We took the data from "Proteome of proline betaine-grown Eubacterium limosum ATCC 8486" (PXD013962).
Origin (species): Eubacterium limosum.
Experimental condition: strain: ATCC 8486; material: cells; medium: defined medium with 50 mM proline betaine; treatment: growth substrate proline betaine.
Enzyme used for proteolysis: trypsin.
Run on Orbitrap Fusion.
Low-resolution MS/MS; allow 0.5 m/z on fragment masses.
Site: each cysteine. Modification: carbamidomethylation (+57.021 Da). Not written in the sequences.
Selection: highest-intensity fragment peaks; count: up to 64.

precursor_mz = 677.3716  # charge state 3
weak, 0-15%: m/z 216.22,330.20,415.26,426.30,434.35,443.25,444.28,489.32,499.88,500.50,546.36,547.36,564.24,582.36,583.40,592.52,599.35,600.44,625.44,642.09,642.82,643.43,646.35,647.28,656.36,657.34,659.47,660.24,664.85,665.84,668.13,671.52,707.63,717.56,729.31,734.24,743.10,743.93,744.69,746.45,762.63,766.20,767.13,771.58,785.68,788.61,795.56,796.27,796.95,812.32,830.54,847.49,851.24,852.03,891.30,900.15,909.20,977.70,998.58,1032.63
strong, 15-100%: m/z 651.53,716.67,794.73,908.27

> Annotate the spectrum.
489.32 [y5]; 546.36 [y6 +G]; 659.47 [y7 +L]; 788.61 [y8 +E]; 998.58 [y10 +PL]; 499.88 [y10²⁺]; 592.52 [y12²⁺ +GK]; 642.82 [y13²⁺ +T]; 716.67 [y14²⁺ +F]; 766.20 [y15²⁺ +V]; 794.73 [y16²⁺ +G]; 851.24 [y17²⁺ +I]; 908.27 [y18²⁺ +N]; 216.22 [b2 +SQ]; 330.20 [b3 +N]; 443.25 [b4 +I]; 599.35 [b6 +GV]; 1032.63 [b10]; 743.10 [b14²⁺]; 582.36 [b6-NH3]; 729.31 [b7-NH3]; 444.28 [b4+i]; 547.36 [y6+i]; 583.40 [b6-NH3+i]; 600.44 [b6+i]

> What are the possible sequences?
* SQNIGVFTGKPLELGGSLGR	secure

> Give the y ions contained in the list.
y5, y6, y7, y8, y10, y12, y13, y14, y15, y16, y17 and y18.

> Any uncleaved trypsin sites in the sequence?
Zero missed sites.

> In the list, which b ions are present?
b2, b3, b4, b6, b10 and b14.

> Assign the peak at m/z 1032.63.
Ion b10 is the peak at m/z 1032.63: the first 10 residues (SQNIGVFTGK), charge 1+.